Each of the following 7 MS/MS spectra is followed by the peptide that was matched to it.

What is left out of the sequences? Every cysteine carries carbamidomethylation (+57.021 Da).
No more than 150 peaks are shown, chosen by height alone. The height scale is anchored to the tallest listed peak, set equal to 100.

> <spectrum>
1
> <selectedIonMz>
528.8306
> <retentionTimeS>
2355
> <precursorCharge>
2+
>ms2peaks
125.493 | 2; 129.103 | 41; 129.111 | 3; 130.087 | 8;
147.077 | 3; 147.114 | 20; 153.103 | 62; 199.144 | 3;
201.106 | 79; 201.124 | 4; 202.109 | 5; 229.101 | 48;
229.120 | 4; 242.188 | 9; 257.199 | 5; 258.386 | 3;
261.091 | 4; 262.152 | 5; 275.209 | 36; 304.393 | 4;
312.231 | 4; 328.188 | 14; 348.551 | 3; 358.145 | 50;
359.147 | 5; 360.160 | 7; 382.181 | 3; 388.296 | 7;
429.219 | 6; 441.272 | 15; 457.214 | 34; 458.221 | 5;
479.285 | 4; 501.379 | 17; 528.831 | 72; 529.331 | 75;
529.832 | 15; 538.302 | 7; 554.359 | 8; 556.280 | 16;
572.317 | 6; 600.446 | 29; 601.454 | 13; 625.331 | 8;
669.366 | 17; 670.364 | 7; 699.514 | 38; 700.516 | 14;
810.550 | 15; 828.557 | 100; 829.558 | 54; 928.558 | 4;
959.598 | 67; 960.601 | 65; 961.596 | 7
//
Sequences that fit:
  PMEVVLLKK (prob. 99%)
Elemental formula: C49H89N11O12S | Calculated monoisotopic mass: 1055.6413 Da | Precursor mass error: +5.1 ppm | Taxon: Homo sapiens | Precursor neutral mass: 1055.647 Da
Ions assigned: 129.103 = y1-H2O, 130.087 = y1-NH3, 147.114 = y1, 199.144 = int VV, 201.106 = a2, 201.124 = int EV-CO, 202.109 = a2 isotope, 229.101 = b2, 229.120 = int EV, 242.188 = int LK, 257.199 = y2-H2O, 261.091 = int ME, 275.209 = y2, 312.231 = int VVL, 328.188 = int EVV, 358.145 = b3, 359.147 = b3 isotope, 360.160 = int MEV, 388.296 = y3, 429.219 = a4, 441.272 = int EVVL, 457.214 = b4, 458.221 = b4 isotope, 501.379 = y4, 528.831 = precursor 2+, 529.331 = precursor 2+ isotope, 529.832 = precursor 2+ 2nd isotope, 556.280 = b5, 600.446 = y5, 601.454 = y5 isotope, 669.366 = b6, 670.364 = b6 isotope, 699.514 = y6, 700.516 = y6 isotope, 810.550 = y7-H2O, 828.557 = y7, 829.558 = y7 isotope, 959.598 = y8, 960.601 = y8 isotope, 961.596 = y8 2nd isotope

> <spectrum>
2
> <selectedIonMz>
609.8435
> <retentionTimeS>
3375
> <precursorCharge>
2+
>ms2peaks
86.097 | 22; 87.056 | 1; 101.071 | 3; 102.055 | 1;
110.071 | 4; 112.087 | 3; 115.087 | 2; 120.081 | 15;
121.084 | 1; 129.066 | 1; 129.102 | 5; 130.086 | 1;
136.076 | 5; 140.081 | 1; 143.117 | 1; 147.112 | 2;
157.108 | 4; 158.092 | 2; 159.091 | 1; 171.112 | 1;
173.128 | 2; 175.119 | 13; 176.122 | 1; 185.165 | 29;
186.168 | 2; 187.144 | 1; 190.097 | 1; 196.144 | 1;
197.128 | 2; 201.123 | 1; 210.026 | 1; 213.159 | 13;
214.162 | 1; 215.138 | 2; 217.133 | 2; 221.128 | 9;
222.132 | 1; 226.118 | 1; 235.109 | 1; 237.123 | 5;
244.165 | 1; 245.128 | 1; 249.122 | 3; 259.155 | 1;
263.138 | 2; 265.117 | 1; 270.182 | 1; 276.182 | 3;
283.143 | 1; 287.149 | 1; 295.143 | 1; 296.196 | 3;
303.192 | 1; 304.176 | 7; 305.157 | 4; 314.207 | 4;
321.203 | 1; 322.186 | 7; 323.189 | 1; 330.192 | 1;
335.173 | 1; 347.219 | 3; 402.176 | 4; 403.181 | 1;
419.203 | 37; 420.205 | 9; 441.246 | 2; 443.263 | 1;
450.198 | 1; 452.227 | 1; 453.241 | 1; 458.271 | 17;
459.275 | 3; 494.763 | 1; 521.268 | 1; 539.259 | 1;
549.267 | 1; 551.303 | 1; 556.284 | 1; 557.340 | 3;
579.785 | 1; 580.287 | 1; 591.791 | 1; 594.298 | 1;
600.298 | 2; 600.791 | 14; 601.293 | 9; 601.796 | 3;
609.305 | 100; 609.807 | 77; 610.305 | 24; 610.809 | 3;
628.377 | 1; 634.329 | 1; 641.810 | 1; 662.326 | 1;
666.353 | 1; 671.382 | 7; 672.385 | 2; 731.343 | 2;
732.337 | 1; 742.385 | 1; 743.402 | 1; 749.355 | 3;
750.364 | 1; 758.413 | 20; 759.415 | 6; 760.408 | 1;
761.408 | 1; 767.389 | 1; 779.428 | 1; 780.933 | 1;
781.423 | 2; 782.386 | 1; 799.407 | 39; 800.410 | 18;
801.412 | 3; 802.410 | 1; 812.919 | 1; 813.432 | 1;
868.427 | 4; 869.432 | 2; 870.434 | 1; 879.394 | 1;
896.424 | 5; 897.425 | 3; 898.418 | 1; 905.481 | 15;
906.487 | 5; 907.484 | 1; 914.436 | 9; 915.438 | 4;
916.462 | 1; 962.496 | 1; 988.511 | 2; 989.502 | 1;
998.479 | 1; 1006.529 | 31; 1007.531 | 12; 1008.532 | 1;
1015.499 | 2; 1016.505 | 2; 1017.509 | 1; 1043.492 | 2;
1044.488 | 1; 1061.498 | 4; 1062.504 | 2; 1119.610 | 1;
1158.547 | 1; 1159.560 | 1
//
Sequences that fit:
  VITFSNVPSVR (prob. 99%)
Elemental formula: C55H91N15O16 | Calculated monoisotopic mass: 1217.6768 Da | Precursor mass error: -3.6 ppm | Taxon: Homo sapiens | Precursor neutral mass: 1217.672 Da
Ions assigned: 86.097 = imm L/I, 87.056 = imm N, 112.087 = imm R-NH3, 120.081 = imm F, 121.084 = imm F isotope, 157.108 = y1-H2O, 158.092 = y1-NH3, 175.119 = y1, 176.122 = y1 isotope, 185.165 = a2, 186.168 = a2 isotope, 187.144 = int IT-CO, 197.128 = int VP, 213.159 = b2, 214.162 = b2 isotope, 215.138 = int IT, 221.128 = int TF-CO, 222.132 = int TF-CO isotope, 235.109 = int FS, 249.122 = int TF, 296.196 = b3-H2O, 314.207 = b3, 441.246 = y4-NH3, 443.263 = b4-H2O, 450.198 = int TFSN, 453.241 = y8 2+, 458.271 = y4, 459.275 = y4 isotope, 494.763 = y9-H2O 2+, 551.303 = y10-H2O 2+, 557.340 = y5, 671.382 = y6, 672.385 = y6 isotope, 743.402 = b7-H2O, 758.413 = y7, 759.415 = y7 isotope, 905.481 = y8, 906.487 = y8 isotope, 907.484 = y8 2nd isotope, 988.511 = y9-H2O, 989.502 = y9-NH3, 1006.529 = y9, 1007.531 = y9 isotope, 1008.532 = y9 2nd isotope, 1119.610 = y10

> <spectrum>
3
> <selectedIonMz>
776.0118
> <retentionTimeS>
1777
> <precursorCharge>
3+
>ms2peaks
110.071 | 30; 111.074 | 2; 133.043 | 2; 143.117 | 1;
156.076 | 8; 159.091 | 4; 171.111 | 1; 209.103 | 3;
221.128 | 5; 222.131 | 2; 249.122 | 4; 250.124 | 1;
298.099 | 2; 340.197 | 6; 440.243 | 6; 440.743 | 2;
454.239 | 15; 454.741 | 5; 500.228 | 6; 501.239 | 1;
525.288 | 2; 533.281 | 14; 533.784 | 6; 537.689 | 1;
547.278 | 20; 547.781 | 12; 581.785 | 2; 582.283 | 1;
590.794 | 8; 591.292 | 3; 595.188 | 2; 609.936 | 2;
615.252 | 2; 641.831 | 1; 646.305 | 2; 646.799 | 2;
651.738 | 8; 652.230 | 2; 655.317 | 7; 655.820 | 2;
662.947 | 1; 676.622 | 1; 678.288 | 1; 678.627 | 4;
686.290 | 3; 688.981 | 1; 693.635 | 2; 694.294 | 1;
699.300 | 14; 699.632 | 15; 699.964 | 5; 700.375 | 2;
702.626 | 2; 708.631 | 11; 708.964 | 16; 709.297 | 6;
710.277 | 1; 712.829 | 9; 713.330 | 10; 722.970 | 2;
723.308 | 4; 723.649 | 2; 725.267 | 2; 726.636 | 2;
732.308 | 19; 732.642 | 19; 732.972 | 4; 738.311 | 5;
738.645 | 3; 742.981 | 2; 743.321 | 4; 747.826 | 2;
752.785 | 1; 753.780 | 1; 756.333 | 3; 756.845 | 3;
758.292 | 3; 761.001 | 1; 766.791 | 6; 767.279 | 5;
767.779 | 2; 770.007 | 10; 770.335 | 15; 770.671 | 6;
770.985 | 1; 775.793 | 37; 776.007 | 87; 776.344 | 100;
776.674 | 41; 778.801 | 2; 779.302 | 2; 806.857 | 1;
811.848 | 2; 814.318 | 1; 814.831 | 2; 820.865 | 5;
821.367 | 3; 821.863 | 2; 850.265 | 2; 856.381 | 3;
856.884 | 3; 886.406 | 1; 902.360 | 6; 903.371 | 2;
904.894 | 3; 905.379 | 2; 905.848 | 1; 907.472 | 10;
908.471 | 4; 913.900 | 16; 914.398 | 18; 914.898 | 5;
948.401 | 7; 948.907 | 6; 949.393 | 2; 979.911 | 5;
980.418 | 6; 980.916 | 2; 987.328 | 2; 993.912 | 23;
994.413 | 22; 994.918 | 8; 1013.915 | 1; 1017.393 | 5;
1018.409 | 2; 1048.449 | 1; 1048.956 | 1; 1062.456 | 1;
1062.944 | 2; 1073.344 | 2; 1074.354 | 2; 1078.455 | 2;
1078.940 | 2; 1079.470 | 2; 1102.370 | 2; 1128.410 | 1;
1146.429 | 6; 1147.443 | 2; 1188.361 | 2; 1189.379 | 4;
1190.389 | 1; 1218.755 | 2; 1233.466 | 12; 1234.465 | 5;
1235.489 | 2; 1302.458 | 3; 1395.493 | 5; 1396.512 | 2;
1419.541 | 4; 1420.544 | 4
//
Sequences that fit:
  VAEKRDAHWSEDSEADCHAL (prob. 99%)
Elemental formula: C96H144N30O36S | Calculated monoisotopic mass: 2325.0080 Da | Precursor mass error: +2.4 ppm | Taxon: Homo sapiens | Precursor neutral mass: 2325.014 Da
Ions assigned: 110.071 = imm H, 111.074 = imm H isotope, 133.043 = imm C(cam), 143.117 = a2, 159.091 = imm W, 171.111 = b2, 209.103 = int AH, 340.197 = y3, 454.239 = b8 2+, 454.741 = b8 2+ isotope, 500.228 = y4, 547.278 = b9 2+, 547.781 = b9 2+ isotope, 581.785 = b10-H2O 2+, 582.283 = b10-H2O 2+ isotope, 590.794 = b10 2+, 591.292 = b10 2+ isotope, 615.252 = y5, 646.305 = b11-H2O 2+, 655.317 = b11 2+, 655.820 = b11 2+ isotope, 686.290 = y6, 710.277 = y12 2+, 712.829 = b12 2+, 713.330 = b12 2+ isotope, 742.981 = y19 3+, 743.321 = y19 3+ isotope, 747.826 = b13-NH3 2+, 770.007 = precursor-H2O 3+, 770.335 = precursor-H2O 3+ isotope, 770.671 = precursor-H2O 3+ 2nd isotope, 776.007 = precursor 3+, 776.344 = precursor 3+ isotope, 776.674 = precursor 3+ 2nd isotope, 778.801 = y13 2+, 779.302 = y13 2+ isotope, 814.318 = y14 2+, 820.865 = b14 2+, 821.367 = b14 2+ isotope, 821.863 = b14 2+ 2nd isotope, 856.381 = b15 2+, 856.884 = b15 2+ isotope, 902.360 = y8, 903.371 = y8 isotope, 904.894 = b16-H2O 2+, 905.379 = b16-NH3 2+, 907.472 = b8, 908.471 = b8 isotope, 913.900 = b16 2+, 914.398 = b16 2+ isotope, 914.898 = b16 2+ 2nd isotope, 993.912 = b17 2+, 994.413 = b17 2+ isotope, 994.918 = b17 2+ 2nd isotope, 1017.393 = y9, 1062.456 = b18 2+, 1078.455 = y18 2+, 1128.410 = y10-H2O, 1146.429 = y10, 1147.443 = y10 isotope, 1233.466 = y11, 1234.465 = y11 isotope, 1419.541 = y12, 1420.544 = y12 isotope

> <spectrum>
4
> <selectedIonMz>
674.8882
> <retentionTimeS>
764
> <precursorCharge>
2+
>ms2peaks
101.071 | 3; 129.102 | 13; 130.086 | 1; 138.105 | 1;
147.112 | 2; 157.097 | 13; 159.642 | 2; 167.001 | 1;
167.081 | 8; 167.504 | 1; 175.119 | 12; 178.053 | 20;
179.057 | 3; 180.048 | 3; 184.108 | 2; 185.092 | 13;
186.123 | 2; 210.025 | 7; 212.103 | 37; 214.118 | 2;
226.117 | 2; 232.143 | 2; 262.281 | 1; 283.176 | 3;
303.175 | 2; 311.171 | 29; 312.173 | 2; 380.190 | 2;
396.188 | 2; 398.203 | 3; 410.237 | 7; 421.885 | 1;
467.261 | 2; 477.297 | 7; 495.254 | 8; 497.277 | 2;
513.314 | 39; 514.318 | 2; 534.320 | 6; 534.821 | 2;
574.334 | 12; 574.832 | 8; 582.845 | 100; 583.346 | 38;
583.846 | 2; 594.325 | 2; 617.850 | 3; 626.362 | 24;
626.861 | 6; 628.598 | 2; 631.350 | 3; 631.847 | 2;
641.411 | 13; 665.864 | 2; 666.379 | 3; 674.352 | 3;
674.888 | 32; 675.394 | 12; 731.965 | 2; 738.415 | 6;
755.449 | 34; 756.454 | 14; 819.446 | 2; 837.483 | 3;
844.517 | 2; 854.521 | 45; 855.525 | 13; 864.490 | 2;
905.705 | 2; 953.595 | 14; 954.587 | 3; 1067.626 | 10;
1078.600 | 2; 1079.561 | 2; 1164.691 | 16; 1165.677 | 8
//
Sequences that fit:
  PSPNVVNKPLQR (prob. 99%)
Elemental formula: C59H101N19O17 | Calculated monoisotopic mass: 1347.7623 Da | Precursor mass error: -0.3 ppm | Taxon: Homo sapiens | Precursor neutral mass: 1347.762 Da
Ions assigned: 101.071 = imm Q, 157.097 = a2, 167.081 = b2-H2O, 175.119 = y1, 184.108 = int PN-CO, 185.092 = b2, 186.123 = int NV-CO, 212.103 = int PN, 214.118 = int NV, 303.175 = y2, 311.171 = int PNV, 312.173 = int PNV isotope, 396.188 = b4, 398.203 = int SPNV, 410.237 = int PNVV, 467.261 = b9 2+, 477.297 = y8 2+, 495.254 = b5, 513.314 = y4, 514.318 = y4 isotope, 534.320 = y9 2+, 534.821 = y9 2+ isotope, 574.334 = y10-NH3 2+, 574.832 = y10-NH3 2+ isotope, 582.845 = y10 2+, 583.346 = y10 2+ isotope, 583.846 = y10 2+ 2nd isotope, 594.325 = b6, 617.850 = y11-NH3 2+, 626.362 = y11 2+, 626.861 = y11 2+ isotope, 641.411 = y5, 666.379 = precursor-NH3 2+, 674.888 = precursor 2+, 675.394 = precursor 2+ isotope, 755.449 = y6, 756.454 = y6 isotope, 854.521 = y7, 855.525 = y7 isotope, 953.595 = y8, 1067.626 = y9, 1164.691 = y10

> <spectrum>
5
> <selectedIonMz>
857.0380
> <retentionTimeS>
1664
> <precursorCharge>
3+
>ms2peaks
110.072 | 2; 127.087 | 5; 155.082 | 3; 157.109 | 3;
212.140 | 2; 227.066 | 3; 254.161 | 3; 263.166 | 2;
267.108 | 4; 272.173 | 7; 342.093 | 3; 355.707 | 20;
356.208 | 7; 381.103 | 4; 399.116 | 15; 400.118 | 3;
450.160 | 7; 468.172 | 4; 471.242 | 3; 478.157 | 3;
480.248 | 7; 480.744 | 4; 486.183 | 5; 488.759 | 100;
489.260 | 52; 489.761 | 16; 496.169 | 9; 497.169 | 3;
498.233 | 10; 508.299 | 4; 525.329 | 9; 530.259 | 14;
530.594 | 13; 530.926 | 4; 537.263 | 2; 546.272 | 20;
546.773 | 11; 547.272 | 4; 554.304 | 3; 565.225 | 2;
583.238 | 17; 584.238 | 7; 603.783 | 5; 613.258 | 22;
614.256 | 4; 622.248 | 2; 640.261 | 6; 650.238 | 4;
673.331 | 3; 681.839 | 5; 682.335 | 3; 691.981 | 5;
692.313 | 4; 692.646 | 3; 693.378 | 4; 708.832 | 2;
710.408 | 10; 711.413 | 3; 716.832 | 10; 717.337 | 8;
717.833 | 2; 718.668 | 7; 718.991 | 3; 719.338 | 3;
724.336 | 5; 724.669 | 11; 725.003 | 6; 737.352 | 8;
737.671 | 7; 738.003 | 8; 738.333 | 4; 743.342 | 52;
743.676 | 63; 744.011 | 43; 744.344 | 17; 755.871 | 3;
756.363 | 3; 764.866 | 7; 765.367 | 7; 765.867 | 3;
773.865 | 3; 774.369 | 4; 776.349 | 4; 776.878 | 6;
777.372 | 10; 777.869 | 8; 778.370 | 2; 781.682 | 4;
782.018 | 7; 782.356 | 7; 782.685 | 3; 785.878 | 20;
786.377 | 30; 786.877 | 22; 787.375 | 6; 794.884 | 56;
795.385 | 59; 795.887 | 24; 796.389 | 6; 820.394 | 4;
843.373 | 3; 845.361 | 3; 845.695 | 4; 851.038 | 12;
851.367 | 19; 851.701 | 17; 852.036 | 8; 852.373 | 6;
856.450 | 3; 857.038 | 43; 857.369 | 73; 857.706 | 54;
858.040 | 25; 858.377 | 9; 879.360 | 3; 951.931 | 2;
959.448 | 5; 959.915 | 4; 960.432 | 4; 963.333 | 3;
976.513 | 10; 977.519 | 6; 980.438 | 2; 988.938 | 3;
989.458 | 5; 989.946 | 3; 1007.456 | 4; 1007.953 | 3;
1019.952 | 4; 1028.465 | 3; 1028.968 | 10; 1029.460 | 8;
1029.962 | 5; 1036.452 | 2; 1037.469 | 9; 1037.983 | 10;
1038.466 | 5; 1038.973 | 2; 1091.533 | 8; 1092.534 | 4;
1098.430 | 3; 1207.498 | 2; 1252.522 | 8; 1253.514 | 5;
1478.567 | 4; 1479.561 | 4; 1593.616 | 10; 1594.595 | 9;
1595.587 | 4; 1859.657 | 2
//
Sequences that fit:
  [Gln->pyro-Glu]-QDDGPPGSEDPERDDHEGQPRPR (prob. 99%)
Elemental formula: C103H153N35O43 | Calculated monoisotopic mass: 2568.0861 Da | Precursor mass error: +2.3 ppm | Taxon: Homo sapiens | Precursor neutral mass: 2568.092 Da
Ions assigned: 110.072 = imm H, 127.087 = int GP-CO, 155.082 = int GP, 157.109 = y1-H2O, 227.066 = b2, 254.161 = y2-H2O, 263.166 = y4 2+, 267.108 = int HE, 272.173 = y2, 342.093 = b3, 355.707 = y6 2+, 356.208 = y6 2+ isotope, 381.103 = b4-H2O, 399.116 = b4, 400.118 = b4 isotope, 468.172 = a5, 478.157 = b5-H2O, 480.248 = y8-NH3 2+, 486.183 = int PGSED, 488.759 = y8 2+, 489.260 = y8 2+ isotope, 489.761 = y8 2+ 2nd isotope, 496.169 = b5, 497.169 = b5 isotope, 498.233 = int DPER, 508.299 = y4-NH3, 525.329 = y4, 537.263 = y9-H2O 2+, 546.272 = y9 2+, 546.773 = y9 2+ isotope, 547.272 = y9 2+ 2nd isotope, 583.238 = int PPGSED, 584.238 = int PPGSED isotope, 603.783 = y10 2+, 613.258 = int PERDD, 614.256 = int PERDD isotope, 622.248 = a7, 650.238 = b7, 673.331 = y11-NH3 2+, 681.839 = y11 2+, 682.335 = y11 2+ isotope, 693.378 = y6-NH3, 710.408 = y6, 711.413 = y6 isotope, 737.352 = y12-H2O 2+, 743.342 = y20 3+, 743.676 = y20 3+ isotope, 744.011 = y20 3+ 2nd isotope, 744.344 = y20 3+ 3rd isotope, 781.682 = y21 3+, 782.018 = y21 3+ isotope, 782.356 = y21 3+ 2nd isotope, 782.685 = y21 3+ 3rd isotope, 785.878 = y13-H2O 2+, 786.377 = y13-NH3 2+, 786.877 = y13-NH3 2+ isotope, 787.375 = y13-NH3 2+ 2nd isotope, 794.884 = y13 2+, 795.385 = y13 2+ isotope, 795.887 = y13 2+ 2nd isotope, 796.389 = y13 2+ 3rd isotope, 851.038 = precursor-H2O 3+, 851.367 = precursor-H2O 3+ isotope, 851.701 = precursor-H2O 3+ 2nd isotope, 852.036 = precursor-H2O 3+ 3rd isotope, 857.038 = precursor 3+, 857.369 = precursor 3+ isotope, 857.706 = precursor 3+ 2nd isotope, 858.040 = precursor 3+ 3rd isotope, 951.931 = y16-NH3 2+, 960.432 = y16 2+, 963.333 = b10-H2O, 976.513 = y8, 977.519 = y8 isotope, 980.438 = y17-NH3 2+, 988.938 = y17 2+, 1028.465 = y18-H2O 2+, 1028.968 = y18-NH3 2+, 1037.469 = y18 2+, 1091.533 = y9, 1092.534 = y9 isotope, 1478.567 = b14, 1479.561 = b14 isotope, 1593.616 = b15

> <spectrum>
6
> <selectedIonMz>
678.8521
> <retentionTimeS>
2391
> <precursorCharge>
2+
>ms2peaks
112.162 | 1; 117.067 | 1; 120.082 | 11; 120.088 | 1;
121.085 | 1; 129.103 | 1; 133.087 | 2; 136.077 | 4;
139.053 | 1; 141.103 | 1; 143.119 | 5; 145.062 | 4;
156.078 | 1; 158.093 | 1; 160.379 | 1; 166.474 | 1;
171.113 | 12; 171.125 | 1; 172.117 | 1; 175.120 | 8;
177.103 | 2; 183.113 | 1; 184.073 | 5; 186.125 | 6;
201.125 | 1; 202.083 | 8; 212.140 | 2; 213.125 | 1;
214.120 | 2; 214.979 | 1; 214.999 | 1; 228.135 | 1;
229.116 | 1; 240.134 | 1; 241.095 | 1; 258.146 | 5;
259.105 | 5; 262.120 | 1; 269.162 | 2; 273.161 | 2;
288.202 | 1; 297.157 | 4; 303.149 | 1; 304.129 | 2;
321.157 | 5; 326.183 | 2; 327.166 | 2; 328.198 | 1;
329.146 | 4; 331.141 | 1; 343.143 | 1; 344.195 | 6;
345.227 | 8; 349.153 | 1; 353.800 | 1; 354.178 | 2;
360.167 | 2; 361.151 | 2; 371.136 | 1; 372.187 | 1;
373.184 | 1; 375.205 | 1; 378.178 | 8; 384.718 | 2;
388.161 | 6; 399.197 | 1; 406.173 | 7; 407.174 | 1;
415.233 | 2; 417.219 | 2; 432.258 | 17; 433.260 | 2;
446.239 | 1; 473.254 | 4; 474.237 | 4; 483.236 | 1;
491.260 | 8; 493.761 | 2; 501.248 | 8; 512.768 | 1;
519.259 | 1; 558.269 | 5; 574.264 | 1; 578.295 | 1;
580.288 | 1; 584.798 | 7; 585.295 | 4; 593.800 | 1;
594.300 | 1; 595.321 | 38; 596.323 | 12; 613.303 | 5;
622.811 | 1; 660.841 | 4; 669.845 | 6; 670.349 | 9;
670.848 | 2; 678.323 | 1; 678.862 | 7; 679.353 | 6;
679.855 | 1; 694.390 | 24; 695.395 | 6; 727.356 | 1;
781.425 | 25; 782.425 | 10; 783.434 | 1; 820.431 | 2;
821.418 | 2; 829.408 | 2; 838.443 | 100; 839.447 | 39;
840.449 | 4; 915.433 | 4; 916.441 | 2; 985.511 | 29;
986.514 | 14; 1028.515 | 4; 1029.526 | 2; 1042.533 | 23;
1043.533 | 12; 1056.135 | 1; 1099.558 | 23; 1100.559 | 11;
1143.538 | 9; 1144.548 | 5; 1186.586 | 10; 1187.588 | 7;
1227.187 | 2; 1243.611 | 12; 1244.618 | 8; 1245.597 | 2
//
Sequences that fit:
  LGSGGFGSVYSGIR (prob. 99%)
Elemental formula: C60H93N17O19 | Calculated monoisotopic mass: 1355.6834 Da | Precursor mass error: +4.6 ppm | Taxon: Homo sapiens | Precursor neutral mass: 1355.690 Da
Ions assigned: 117.067 = int GS-CO, 120.082 = imm F, 121.085 = imm F isotope, 136.077 = imm Y, 143.119 = a2, 145.062 = int GS, 158.093 = y1-NH3, 171.113 = b2, 172.117 = b2 isotope, 175.120 = y1, 184.073 = int GSG-H2O, 202.083 = int GSG, 240.134 = b3-H2O, 258.146 = b3, 259.105 = int GSGG, 262.120 = int GGF, 288.202 = y2, 297.157 = b4-H2O, 328.198 = y3-NH3, 344.195 = a5, 345.227 = y3, 349.153 = int SGGF, 354.178 = b5-H2O, 372.187 = b5, 415.233 = y4-NH3, 432.258 = y4, 433.260 = y4 isotope, 491.260 = a6, 501.248 = b6-H2O, 512.768 = y10-H2O 2+, 519.259 = b6, 558.269 = b7-H2O, 578.295 = y5-NH3, 584.798 = y12-H2O 2+, 585.295 = y12-H2O 2+ isotope, 593.800 = y12 2+, 594.300 = y12 2+ isotope, 595.321 = y5, 596.323 = y5 isotope, 613.303 = y13-H2O 2+, 669.845 = precursor-H2O 2+, 670.349 = precursor-H2O 2+ isotope, 670.848 = precursor-H2O 2+ 2nd isotope, 694.390 = y6, 695.395 = y6 isotope, 781.425 = y7, 782.425 = y7 isotope, 783.434 = y7 2nd isotope, 820.431 = y8-H2O, 821.418 = y8-NH3, 838.443 = y8, 839.447 = y8 isotope, 840.449 = y8 2nd isotope, 985.511 = y9, 986.514 = y9 isotope, 1042.533 = y10, 1043.533 = y10 isotope, 1099.558 = y11, 1100.559 = y11 isotope, 1186.586 = y12, 1187.588 = y12 isotope, 1243.611 = y13, 1244.618 = y13 isotope

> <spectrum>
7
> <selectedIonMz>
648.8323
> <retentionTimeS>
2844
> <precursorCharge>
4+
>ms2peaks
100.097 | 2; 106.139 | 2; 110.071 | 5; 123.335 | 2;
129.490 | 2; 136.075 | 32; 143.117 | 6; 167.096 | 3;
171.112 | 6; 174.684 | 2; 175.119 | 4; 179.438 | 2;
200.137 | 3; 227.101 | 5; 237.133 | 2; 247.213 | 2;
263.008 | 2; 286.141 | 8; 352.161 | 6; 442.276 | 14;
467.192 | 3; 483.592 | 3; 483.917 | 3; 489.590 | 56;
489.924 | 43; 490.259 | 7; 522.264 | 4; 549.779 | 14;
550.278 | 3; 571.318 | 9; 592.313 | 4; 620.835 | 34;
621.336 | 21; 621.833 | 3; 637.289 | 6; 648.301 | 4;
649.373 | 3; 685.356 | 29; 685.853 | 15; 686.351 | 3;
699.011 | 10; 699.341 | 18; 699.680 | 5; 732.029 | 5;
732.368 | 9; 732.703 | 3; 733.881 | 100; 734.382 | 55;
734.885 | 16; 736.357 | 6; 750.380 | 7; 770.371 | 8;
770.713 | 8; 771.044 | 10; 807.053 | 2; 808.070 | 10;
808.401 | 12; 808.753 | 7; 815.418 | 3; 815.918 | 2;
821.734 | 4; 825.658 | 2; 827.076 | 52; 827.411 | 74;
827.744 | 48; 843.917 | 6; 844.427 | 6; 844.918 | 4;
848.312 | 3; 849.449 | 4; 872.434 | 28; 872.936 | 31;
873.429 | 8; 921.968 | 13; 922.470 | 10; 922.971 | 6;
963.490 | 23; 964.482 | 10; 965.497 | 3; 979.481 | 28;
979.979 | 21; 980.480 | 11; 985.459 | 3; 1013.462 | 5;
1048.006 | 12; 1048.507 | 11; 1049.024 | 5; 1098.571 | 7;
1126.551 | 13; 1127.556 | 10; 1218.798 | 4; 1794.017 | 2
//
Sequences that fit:
  LGIDVHDVGGYPEGVERIDEPGLR (prob. 99%)
Elemental formula: C113H178N32O38 | Calculated monoisotopic mass: 2591.2980 Da | Precursor mass error: +0.8 ppm | Taxon: Homo sapiens | Precursor neutral mass: 2591.300 Da
Ions assigned: 110.071 = imm H, 136.075 = imm Y, 143.117 = a2, 171.112 = b2, 175.119 = y1, 227.101 = int PE, 237.133 = int VH, 286.141 = int GID, 352.161 = int DVH, 442.276 = y4, 489.590 = y13 3+, 489.924 = y13 3+ isotope, 490.259 = y13 3+ 2nd isotope, 571.318 = y5, 620.835 = y11 2+, 621.336 = y11 2+ isotope, 621.833 = y11 2+ 2nd isotope, 685.356 = y12 2+, 685.853 = y12 2+ isotope, 686.351 = y12 2+ 2nd isotope, 699.011 = y19 3+, 699.341 = y19 3+ isotope, 699.680 = y19 3+ 2nd isotope, 732.029 = y20 3+, 732.368 = b7-H2O, 733.881 = y13 2+, 734.382 = y13 2+ isotope, 734.885 = y13 2+ 2nd isotope, 750.380 = b7, 770.371 = y21 3+, 808.070 = y22 3+, 808.401 = y22 3+ isotope, 815.418 = y14 2+, 815.918 = y14 2+ isotope, 827.076 = y23 3+, 827.411 = y23 3+ isotope, 827.744 = y23 3+ 2nd isotope, 843.917 = y15 2+, 849.449 = b8, 872.434 = y16 2+, 872.936 = y16 2+ isotope, 921.968 = y17 2+, 922.470 = y17 2+ isotope, 922.971 = y17 2+ 2nd isotope, 963.490 = b10, 979.481 = y18 2+, 979.979 = y18 2+ isotope, 980.480 = y18 2+ 2nd isotope, 1048.006 = y19 2+, 1048.507 = y19 2+ isotope, 1126.551 = b11, 1127.556 = b11 isotope

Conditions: Source species: Homo sapiens. The peptide ions were fragmented by HCD.